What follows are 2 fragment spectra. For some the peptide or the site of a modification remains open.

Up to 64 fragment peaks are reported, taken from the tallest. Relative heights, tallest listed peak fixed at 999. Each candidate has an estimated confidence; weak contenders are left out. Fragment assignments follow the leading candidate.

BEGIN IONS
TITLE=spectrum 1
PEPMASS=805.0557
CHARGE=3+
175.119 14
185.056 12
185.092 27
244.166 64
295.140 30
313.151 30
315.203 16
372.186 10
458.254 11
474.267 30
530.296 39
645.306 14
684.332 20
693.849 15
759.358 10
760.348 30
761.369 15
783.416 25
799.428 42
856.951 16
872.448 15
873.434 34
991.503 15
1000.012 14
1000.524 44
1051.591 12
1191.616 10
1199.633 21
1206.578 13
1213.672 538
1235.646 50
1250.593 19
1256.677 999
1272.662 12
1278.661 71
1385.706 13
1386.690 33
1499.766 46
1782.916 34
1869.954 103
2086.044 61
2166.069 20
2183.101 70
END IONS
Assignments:
y2 244.166
y3 315.203
y5 530.296
y7 760.348
y8 873.434
y13 1386.690
y13(2+) 693.849
y14 1499.766
y16(2+) 856.951
y19(2+) 1000.012
y20 2086.044
y21 2183.101
y19-NH3(2+) 991.503
y21-NH3 2166.069
Peptide candidates:
  DDPSQSANVLGEAQKLN(deam)DSQAPK (40%)
  DDPSQSAN(deam)VLGEAQKLNDSQAPK (20%)
  DDPSQSANVLGEAQ(deam)KLNDSQAPK (15%)
  DDPSQ(deam)SANVLGEAQKLNDSQAPK (5%)
The fragments leave the site open.

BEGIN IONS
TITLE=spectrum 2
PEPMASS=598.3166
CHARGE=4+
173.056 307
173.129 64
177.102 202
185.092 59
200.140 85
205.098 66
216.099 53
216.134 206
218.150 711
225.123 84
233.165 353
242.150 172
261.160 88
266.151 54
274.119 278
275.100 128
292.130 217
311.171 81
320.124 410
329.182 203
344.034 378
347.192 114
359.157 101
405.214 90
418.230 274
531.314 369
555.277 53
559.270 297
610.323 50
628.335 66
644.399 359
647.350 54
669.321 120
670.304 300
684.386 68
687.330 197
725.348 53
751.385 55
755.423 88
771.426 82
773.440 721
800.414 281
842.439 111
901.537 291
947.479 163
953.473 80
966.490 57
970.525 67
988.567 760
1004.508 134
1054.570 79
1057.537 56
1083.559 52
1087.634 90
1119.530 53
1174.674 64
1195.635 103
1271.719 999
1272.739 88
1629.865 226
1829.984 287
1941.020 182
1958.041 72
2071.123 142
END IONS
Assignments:
y2 218.150
y3 347.192
y4 418.230
y5 531.314
y6 644.399
y7 773.440
y8 901.537
y9 988.567
y10 1087.634
y11 1174.674
y12 1271.719
y14(2+) 751.385
y15 1629.865
y17 1829.984
y18 1958.041
y19 2071.123
b2 173.056
b3 320.124
b9 1004.508
b10 1119.530
y2-H2O 200.140
y3-H2O 329.182
y7-H2O 755.423
y18-NH3 1941.020
y18-H2O(2+) 970.525
a3 292.130
internal-GF-CO 177.102
internal-PS 185.092
internal-GF 205.098
internal-QS 216.099
internal-SK 216.134
internal-FI-CO 233.165
internal-IQ 242.150
internal-FI 261.160
internal-KDD 359.157
Peptide candidates:
  N(deam)GFIQSLKDDPSVSKEILAEAK (95%)

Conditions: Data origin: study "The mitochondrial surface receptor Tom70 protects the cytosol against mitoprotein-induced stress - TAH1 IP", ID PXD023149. Species: Saccharomyces cerevisiae. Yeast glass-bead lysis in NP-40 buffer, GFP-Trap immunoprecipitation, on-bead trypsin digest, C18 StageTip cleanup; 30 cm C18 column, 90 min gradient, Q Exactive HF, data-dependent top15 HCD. Sample conditions: material: cell lysate; extract: GFP-Trap immunoprecipitate. The protease used was trypsin. Instrument of acquisition: Q Exactive HF. Note that fragments of known charge are reported as if singly charged.